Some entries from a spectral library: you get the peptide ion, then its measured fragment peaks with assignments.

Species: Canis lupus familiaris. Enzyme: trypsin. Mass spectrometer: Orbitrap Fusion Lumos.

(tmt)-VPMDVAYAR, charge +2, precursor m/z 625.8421
    922.447 <9999> <y8>
    230.171 <9047> <cleaved tag>
    301.244 <5327> <a1>
    579.326 <5102> <y5>
    329.239 <4882> <b1>
    672.360 <3574> <b4>
    175.119 <2217> <y1>
    344.128 <1960> <int. PMD>
    842.466 <1952> <b6>
    1095.561 <1929>
    771.428 <1203> <b5>
    136.075 <1053> <imm. Y>
    514.234 <1023> <int. PMDVA>
    443.197 <973> <int. PMDV>
    1021.515 <795>
    229.130 <640> <y2-NH3>
    694.354 <638> <y6>
    415.202 <626>
    392.193 <619> <y3-NH3>
    173.150 <601>
    825.395 <536> <y7>
    1092.553 <503>
    480.257 <474> <y4>
    158.093 <451> <y1-NH3>
    905.420 <448> <y8-NH3>
    473.330 <410>
    186.153 <403>
    1005.527 <402> <b7>
    235.108 <373> <int. AY>
    1078.536 <342>
    677.300 <339> <int. PMDVAY>
    246.156 <337> <y2>
    486.239 <294>
    201.106 <274> <int. PM-CO>
    814.471 <257> <a6>
    207.113 <254> <int. AY-CO>
    147.973 <246>
    229.101 <243> <int. PM>
    153.102 <240>
    409.220 <237> <y3>
    376.276 <230>
    649.303 <227>
    386.218 <222>
    557.332 <220> <b3>
    463.231 <217> <y4-NH3>
    229.186 <207>
    904.435 <195> <y8-H2O>
    544.293 <178>
    691.362 <173>
    1076.552 <171>
    229.167 <164>
    977.534 <163> <a7>
    748.336 <153>
    186.124 <152>
    188.160 <144>
    286.140 <134> <int. DVA>
    415.165 <134>
    112.087 <125> <imm. R-NH3>
    110.071 <123>
    157.109 <119> <y1-H2O>
    334.177 <117> <int. VAY>
    116.071 <112>
    175.157 <108>
    147.982 <107>
How sure: 0.99

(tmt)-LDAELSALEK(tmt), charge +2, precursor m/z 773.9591
    230.170 <9999> <cleaved tag>
    458.282 <7055> <b2>
    376.276 <6186> <y1>
    1391.795 <5942>
    658.362 <5009> <b4>
    776.474 <3891> <y5>
    1204.665 <3374> <y9>
    771.450 <3344> <b5>
    929.516 <3232> <b7>
    1089.637 <2761> <y8>
    505.318 <2384> <y2>
    689.442 <2291> <y4>
    343.254 <2147> <b1>
    889.556 <2125> <y6>
    1389.791 <2027>
    529.317 <1963> <b3>
    1042.602 <1950> <b8>
    1171.650 <1894> <b9>
    764.951 <1864> <parent-H2O^2+>
    858.478 <1843> <b6>
    911.503 <1756> <b7-H2O>
    1018.600 <1698> <y7>
    315.260 <1643> <a1>
    618.403 <1638> <y3>
    630.366 <1343> <a4>
    742.948 <1208>
    175.119 <1167>
    1317.740 <1106>
    840.467 <1101> <b6-H2O>
    544.332 <929>
    1388.789 <871>
    1189.644 <854>
    901.519 <853> <a7>
    230.158 <845>
    333.032 <783>
    602.890 <768>
    159.092 <766>
    390.323 <766>
    186.153 <751>
    511.062 <705>
    267.982 <657>
    219.788 <644>
    173.149 <642>
    141.079 <597>
    148.986 <590>
    172.755 <560>
    112.532 <509>
    115.401 <414>
How sure: 0.99

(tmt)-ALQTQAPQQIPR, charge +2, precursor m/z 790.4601
    230.170 <9999> <cleaved tag>
    842.495 <5756> <b6>
    301.207 <4436> <b1>
    1424.793 <4375>
    542.351 <3530> <b3>
    354.177 <3186> <int. PQQ>
    1038.568 <2846> <y9>
    1166.630 <2817> <y10>
    771.458 <2749> <b5>
    414.291 <2602> <b2>
    175.119 <2502> <y1>
    738.425 <2385> <y6>
    273.212 <2329> <a1>
    809.468 <2173> <y7>
    255.145 <2068> <y2-NH3>
    272.171 <2027> <y2>
    781.952 <1848> <parent-NH3^2+>
    1350.745 <1846>
    1279.713 <1814> <y11>
    226.119 <1371> <int. PQ>
    937.524 <1324> <y8>
    1407.783 <1311>
    1422.782 <1277>
    950.385 <1175>
    1572.048 <1173>
    243.145 <1164>
    846.375 <1158>
    620.457 <1133>
    467.261 <1090> <int. PQQI>
    713.028 <1080>
    237.547 <1071>
    586.188 <1039>
    204.459 <1038>
    312.320 <1001>
    238.408 <969>
    337.147 <911>
    210.422 <786>
    115.086 <774>
    147.125 <770>
    156.221 <754>
    160.956 <713>
    106.994 <546>
How sure: 0.99

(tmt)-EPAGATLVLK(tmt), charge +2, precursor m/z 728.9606
    230.170 <9999> <cleaved tag>
    359.214 <7533> <b1>
    1098.714 <6166> <y9>
    331.219 <5703> <a1>
    376.276 <5053> <y1>
    489.361 <3349> <y2>
    1302.803 <3230>
    968.566 <2925> <b8>
    147.975 <2419>
    756.411 <2088> <b6>
    588.431 <2066> <y3>
    930.623 <1634> <y7>
    802.566 <1313> <y5>
    1301.804 <1280>
    701.516 <1258> <y4>
    147.985 <1094>
    272.173 <1037>
    1081.637 <1014>
    147.965 <973>
    869.497 <952> <b7>
    610.358 <871>
    248.181 <818>
    175.119 <806>
    147.956 <790>
    433.296 <783>
    511.291 <781> <int. PAGATL>
    398.204 <779> <int. PAGAT>
    499.310 <729> <a3>
    683.639 <693>
    505.047 <691>
    873.592 <690>
    169.097 <680> <int. PA>
    521.113 <649>
    586.112 <641>
    666.993 <629>
    828.574 <624>
    360.814 <608>
    110.071 <603>
    651.853 <598>
    335.795 <597>
    173.150 <594>
    912.975 <584>
    731.385 <571>
    370.211 <568>
    316.535 <551>
    176.160 <550>
    147.994 <547>
    227.140 <533>
    166.087 <505>
    189.654 <494>
    141.102 <483> <int. PA-CO>
    163.277 <449>
    158.093 <447>
    138.111 <435>
    158.446 <427>
    196.683 <425>
    114.530 <380>
How sure: 0.99